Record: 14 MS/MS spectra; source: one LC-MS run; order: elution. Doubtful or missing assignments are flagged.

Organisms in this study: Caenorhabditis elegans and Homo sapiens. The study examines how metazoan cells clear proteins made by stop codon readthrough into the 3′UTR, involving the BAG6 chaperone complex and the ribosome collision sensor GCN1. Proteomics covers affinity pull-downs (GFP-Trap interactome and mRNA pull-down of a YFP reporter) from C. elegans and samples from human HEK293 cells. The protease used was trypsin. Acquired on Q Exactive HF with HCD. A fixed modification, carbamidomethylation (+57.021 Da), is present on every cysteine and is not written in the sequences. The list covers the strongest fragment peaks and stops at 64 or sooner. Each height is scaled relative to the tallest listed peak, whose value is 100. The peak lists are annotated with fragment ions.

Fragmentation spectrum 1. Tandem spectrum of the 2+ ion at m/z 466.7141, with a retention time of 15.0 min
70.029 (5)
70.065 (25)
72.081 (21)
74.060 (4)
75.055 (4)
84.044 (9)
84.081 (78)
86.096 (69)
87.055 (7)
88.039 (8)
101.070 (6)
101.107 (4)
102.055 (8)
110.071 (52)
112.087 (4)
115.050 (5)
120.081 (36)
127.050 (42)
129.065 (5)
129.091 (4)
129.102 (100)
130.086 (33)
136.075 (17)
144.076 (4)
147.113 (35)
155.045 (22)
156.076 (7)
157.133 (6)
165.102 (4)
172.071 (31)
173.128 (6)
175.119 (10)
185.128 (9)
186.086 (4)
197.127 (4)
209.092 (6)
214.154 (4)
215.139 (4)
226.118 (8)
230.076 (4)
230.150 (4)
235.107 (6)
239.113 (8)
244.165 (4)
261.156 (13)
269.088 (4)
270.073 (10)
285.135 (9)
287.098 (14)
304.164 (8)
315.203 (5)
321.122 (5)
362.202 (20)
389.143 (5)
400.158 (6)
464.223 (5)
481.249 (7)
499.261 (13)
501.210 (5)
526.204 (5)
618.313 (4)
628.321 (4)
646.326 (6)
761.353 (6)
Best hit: unidentified

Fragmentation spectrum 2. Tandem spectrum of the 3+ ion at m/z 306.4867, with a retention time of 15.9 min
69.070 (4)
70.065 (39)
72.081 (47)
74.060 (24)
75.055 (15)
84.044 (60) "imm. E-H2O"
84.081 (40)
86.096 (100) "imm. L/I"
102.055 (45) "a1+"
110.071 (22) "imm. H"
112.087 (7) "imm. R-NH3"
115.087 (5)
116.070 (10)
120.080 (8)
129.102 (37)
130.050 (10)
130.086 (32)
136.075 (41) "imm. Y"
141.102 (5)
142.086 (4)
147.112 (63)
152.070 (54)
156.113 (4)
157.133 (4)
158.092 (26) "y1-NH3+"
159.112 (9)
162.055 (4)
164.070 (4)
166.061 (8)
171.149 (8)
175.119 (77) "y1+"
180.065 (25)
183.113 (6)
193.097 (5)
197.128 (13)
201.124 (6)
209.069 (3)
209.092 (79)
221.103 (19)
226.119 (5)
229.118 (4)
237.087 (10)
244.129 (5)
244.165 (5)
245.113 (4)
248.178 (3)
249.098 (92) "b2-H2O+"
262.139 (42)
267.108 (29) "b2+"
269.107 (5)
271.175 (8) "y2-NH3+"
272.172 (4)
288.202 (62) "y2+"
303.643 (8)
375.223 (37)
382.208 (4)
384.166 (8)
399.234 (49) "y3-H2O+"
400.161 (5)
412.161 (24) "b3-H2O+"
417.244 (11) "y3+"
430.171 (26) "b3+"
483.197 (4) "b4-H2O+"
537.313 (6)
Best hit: EHYAELR
Certainty: 0.99

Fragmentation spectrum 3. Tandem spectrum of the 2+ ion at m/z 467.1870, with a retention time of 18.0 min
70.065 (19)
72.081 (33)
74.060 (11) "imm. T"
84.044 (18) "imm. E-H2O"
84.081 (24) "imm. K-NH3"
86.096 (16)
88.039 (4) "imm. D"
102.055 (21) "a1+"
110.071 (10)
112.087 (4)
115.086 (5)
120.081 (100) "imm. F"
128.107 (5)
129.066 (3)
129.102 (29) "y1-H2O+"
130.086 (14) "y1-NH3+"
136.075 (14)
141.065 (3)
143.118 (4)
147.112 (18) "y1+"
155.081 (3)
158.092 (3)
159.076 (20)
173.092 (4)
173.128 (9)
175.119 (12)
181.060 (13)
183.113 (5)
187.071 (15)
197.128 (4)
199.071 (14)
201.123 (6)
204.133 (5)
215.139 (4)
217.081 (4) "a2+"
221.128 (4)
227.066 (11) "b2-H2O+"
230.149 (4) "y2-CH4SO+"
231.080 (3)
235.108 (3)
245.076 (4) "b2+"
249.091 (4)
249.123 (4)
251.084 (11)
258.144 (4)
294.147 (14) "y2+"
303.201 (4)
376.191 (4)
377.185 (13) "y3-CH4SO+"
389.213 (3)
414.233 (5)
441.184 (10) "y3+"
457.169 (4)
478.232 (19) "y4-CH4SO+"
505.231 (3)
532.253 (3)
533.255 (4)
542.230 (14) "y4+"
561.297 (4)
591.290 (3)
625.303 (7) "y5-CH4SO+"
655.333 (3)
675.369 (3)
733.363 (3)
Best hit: EDFTM(ox)M(ox)K
Certainty: 0.99

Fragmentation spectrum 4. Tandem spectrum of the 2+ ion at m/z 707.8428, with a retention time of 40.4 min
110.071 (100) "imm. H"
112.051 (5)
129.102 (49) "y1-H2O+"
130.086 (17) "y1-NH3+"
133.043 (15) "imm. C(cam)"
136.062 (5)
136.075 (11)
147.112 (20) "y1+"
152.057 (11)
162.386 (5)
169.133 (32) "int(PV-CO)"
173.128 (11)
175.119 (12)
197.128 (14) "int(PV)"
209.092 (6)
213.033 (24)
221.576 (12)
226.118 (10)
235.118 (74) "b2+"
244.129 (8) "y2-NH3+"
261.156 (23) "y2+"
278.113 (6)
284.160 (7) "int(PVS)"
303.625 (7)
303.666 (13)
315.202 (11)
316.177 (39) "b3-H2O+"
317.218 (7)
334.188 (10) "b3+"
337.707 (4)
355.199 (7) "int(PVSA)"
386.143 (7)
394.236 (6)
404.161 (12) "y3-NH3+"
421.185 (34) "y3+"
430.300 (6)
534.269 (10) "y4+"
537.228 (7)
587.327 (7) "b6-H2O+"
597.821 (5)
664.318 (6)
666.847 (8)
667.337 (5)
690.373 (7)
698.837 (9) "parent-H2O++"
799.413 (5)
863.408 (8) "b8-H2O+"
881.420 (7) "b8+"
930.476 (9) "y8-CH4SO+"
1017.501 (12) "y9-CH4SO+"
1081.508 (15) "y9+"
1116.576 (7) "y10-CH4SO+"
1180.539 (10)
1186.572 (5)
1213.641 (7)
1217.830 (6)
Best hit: HPVSALM(ox)EICNK
Certainty: 0.99

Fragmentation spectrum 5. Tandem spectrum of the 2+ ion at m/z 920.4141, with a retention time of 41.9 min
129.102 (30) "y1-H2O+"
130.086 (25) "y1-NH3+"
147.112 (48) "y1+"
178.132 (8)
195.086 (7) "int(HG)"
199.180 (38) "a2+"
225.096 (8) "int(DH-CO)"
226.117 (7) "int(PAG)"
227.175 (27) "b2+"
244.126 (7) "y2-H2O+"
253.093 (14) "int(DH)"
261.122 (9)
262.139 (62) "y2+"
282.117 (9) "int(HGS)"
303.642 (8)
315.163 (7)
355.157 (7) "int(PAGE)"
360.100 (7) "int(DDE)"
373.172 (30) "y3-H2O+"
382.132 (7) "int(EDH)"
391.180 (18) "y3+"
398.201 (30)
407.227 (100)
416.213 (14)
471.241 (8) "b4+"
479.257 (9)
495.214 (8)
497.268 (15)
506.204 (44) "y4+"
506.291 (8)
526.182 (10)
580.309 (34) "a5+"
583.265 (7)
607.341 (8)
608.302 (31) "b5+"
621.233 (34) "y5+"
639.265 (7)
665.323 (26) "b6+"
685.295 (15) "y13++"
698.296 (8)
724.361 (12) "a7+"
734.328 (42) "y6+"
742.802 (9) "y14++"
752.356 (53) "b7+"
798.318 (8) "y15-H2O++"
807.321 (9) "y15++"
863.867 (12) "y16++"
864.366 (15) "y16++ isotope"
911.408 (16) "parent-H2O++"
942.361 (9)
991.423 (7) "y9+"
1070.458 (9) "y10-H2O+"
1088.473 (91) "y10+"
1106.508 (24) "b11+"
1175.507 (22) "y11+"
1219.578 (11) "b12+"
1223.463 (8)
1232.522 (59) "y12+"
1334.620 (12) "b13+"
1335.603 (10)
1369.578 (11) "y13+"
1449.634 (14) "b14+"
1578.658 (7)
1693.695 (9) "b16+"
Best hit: ILEDHGSPAGEIDDEDK
Certainty: 0.99

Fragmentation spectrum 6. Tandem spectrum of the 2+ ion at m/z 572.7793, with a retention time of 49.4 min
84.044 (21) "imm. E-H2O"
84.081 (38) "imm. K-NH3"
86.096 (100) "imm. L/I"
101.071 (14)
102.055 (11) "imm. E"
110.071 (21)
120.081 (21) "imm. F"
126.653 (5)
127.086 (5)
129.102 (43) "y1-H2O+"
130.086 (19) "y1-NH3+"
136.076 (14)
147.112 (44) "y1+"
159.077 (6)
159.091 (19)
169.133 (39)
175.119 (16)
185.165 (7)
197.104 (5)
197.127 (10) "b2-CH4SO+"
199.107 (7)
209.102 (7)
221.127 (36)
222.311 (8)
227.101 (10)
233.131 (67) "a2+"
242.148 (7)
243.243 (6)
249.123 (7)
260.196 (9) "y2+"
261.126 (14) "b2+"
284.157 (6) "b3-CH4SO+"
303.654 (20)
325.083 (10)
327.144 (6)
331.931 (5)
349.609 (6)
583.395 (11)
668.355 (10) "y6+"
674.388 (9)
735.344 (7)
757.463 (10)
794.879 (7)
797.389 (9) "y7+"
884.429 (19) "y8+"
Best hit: M(ox)LSESSSFLK
Certainty: 0.99

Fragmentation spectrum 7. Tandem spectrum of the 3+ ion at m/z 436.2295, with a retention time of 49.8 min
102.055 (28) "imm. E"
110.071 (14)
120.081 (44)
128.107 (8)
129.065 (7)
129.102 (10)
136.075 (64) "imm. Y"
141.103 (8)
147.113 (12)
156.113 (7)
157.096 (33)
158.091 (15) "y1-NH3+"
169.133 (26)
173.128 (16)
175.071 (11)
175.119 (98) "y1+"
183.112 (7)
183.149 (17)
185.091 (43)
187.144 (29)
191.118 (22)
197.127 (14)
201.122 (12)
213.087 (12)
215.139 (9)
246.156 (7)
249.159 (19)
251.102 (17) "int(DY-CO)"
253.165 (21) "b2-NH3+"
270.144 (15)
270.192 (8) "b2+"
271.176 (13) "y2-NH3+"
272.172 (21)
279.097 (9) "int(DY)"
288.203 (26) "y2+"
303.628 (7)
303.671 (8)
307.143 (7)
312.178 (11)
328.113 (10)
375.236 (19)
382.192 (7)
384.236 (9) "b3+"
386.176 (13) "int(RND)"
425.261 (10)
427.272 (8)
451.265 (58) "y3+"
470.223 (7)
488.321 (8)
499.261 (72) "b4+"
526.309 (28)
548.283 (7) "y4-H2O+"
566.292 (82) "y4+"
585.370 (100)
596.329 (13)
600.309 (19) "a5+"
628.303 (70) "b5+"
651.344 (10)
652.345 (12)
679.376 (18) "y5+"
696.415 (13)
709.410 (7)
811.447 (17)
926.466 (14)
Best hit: IRNDELDYLR
Certainty: 0.99

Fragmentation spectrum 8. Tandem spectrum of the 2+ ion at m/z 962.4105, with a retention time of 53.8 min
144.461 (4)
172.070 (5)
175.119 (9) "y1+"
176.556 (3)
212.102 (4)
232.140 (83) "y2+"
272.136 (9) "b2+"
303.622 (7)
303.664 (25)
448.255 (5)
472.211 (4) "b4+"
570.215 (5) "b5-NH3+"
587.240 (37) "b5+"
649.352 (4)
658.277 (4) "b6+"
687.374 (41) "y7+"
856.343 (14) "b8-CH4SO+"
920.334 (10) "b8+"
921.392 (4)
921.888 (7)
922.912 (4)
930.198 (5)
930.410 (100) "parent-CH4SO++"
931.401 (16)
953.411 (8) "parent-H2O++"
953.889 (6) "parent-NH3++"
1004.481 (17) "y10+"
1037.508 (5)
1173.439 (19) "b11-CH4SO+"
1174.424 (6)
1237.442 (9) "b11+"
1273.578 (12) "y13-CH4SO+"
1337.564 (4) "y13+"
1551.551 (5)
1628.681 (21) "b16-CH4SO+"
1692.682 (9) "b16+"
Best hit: RDAEDAM(ox)DAMDGAVLDGR
Certainty: 0.90

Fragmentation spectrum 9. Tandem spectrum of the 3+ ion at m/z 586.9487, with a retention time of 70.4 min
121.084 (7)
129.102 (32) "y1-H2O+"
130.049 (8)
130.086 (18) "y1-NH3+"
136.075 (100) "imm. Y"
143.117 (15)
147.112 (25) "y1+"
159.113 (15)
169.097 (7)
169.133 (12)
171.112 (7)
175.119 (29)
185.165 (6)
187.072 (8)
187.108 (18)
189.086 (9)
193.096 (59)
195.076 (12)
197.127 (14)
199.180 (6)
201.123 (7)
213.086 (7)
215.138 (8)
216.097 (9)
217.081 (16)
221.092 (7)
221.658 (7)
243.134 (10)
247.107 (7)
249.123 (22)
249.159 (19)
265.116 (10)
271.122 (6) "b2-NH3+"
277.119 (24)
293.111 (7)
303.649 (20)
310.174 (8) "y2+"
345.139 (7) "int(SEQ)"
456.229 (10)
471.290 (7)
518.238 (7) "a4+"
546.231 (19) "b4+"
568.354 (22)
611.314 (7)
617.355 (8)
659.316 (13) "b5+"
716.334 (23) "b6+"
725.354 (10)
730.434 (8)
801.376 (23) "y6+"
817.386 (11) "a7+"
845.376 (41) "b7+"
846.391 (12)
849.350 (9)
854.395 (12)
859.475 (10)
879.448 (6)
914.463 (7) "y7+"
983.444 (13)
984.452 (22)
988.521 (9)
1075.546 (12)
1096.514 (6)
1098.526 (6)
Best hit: MREELGELSEQFYK
Certainty: 0.99
Likely interfering peptide: VSEEIEDIIK [z=2] - b2+ 187.108, y6+ 730.434, y7+ 859.475, y8+ 988.521, y9+ 1075.546

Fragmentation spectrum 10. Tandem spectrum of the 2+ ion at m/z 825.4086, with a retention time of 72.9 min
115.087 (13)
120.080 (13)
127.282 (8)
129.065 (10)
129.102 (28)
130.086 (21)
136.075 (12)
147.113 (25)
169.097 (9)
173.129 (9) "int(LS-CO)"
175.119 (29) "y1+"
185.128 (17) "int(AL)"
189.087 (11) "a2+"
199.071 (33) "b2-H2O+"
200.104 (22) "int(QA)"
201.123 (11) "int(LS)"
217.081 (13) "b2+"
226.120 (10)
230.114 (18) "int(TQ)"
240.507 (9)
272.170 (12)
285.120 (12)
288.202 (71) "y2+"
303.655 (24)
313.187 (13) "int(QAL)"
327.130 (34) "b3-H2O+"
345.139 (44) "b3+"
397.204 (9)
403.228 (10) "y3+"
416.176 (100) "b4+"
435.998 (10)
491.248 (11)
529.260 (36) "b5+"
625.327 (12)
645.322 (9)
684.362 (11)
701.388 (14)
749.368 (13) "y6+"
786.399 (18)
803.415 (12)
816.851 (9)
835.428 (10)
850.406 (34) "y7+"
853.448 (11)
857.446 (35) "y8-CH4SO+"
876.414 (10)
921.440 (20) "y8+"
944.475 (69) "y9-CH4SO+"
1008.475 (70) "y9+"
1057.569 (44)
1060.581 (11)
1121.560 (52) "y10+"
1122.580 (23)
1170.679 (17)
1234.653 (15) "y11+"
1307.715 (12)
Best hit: DTQALLSATQAM(ox)DLR
Certainty: 0.99

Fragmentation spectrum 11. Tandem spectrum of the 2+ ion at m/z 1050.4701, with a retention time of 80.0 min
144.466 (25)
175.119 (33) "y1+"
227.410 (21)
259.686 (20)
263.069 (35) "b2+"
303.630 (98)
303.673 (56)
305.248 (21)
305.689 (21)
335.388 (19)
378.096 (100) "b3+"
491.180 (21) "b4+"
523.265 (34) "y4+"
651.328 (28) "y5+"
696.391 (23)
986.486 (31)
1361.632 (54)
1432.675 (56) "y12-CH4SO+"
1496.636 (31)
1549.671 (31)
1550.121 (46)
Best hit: M(ox)DDLLAEM(ox)QQIEQSNFR
Certainty: 0.90

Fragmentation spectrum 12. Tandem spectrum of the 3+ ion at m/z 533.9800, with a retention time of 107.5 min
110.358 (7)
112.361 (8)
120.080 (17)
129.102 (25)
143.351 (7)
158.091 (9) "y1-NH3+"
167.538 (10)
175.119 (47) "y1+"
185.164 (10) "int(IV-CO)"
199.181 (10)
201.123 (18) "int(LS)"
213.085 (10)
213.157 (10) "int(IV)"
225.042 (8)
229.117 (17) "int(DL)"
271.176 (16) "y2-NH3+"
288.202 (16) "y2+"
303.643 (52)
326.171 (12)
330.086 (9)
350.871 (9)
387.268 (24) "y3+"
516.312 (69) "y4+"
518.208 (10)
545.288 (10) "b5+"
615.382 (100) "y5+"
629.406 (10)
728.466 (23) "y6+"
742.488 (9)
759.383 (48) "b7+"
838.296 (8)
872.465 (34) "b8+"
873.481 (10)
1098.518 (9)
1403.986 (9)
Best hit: KLSTDVDLIVEVLR
Certainty: 0.99

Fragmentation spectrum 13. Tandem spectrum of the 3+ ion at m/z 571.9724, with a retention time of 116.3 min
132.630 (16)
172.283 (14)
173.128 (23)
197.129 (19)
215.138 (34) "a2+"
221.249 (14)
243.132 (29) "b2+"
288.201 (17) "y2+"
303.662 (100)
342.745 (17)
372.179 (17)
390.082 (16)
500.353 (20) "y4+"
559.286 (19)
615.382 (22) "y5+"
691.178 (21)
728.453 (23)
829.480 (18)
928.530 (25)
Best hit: IELEEMGPSLDLVLR
Certainty: 0.90

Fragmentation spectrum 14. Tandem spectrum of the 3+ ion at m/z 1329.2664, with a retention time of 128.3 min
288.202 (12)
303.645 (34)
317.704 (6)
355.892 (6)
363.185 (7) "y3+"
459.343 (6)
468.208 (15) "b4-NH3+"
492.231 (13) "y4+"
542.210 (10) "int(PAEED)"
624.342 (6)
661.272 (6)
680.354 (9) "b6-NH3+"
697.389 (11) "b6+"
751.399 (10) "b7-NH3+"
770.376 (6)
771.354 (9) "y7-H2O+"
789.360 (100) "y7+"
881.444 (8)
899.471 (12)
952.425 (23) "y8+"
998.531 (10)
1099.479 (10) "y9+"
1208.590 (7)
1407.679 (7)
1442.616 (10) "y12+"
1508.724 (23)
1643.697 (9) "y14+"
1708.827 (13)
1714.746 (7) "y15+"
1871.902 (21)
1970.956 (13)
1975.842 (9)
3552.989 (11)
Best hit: QLQDLVAM(ox)VQDDDAAQGVISASASNLDDFYPAEEDTK
Certainty: 0.90